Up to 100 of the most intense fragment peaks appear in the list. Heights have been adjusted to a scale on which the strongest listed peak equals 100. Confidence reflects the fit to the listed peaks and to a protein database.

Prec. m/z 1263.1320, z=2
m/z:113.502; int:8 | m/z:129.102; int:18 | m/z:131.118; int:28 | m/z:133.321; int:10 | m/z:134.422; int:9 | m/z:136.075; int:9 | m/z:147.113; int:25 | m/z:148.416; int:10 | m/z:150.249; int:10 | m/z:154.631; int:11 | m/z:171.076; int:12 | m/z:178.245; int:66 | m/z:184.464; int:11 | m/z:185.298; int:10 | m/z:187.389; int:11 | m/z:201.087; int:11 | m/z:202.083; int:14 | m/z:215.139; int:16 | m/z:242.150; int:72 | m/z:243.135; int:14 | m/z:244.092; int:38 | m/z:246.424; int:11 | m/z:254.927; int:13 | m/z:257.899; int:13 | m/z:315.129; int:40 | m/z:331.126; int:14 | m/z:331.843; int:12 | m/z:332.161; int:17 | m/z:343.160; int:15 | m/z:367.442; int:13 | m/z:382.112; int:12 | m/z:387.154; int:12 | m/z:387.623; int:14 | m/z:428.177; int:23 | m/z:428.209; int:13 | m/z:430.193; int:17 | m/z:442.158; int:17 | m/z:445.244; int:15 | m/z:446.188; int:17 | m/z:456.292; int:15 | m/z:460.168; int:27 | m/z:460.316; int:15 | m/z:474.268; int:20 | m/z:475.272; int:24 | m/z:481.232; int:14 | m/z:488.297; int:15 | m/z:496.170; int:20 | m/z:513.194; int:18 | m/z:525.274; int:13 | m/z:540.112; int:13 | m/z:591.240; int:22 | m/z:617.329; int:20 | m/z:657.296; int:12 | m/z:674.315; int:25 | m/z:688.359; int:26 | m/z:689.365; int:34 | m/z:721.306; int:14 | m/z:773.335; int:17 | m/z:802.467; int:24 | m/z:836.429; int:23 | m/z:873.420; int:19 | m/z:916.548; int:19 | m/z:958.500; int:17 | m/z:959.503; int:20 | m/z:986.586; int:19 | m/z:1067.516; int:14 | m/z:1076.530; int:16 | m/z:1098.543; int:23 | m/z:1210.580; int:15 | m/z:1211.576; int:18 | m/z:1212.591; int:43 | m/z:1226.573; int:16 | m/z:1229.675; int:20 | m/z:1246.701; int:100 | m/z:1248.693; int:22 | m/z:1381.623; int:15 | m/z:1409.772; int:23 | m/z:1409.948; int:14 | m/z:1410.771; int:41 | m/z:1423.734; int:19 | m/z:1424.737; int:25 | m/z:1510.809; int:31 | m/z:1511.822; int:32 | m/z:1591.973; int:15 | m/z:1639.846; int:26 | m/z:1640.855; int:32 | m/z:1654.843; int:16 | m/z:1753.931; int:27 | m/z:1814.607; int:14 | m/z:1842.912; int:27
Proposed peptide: IESENEAIETYPYALNDISILK
Confidence: very strong
Calculated mass: 2524.2585 Da
Mass error: -3.6 ppm
Share of listed intensity explained: 24%
Bonds covered: 11 of 21
Protein match: NAD kinase (nadK, A0A0H5AZH2)
Protein's organism: Prevotella intermedia
Order not fixed by the main ion series: I1-E2, E4-A7, P12-Y13, A14-L15, N16-I18, S19-L21
Marked peaks: [(129.102, "y1-H2O"), (136.075, "imm. Y"), (147.113, "y1"), (215.139, "a2"), (243.135, "b2"), (460.316, "y4"), (773.335, "b7"), (802.467, "y7"), (986.586, "y9"), (1098.543, "y19++"), (1229.675, "y11-NH3"), (1246.701, "y11"), (1409.772, "y12"), (1510.809, "y13"), (1511.822, "y13 13C"), (1639.846, "y14"), (1640.855, "y14 13C")]

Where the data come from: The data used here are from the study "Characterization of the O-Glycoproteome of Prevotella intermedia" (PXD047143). The analysed material came from Prevotella intermedia ATCC 25611 = DSM 20706. Experimental condition: strain: ATCC 25611. Enzyme: trypsin. The instrument in this experiment was Orbitrap Fusion Lumos.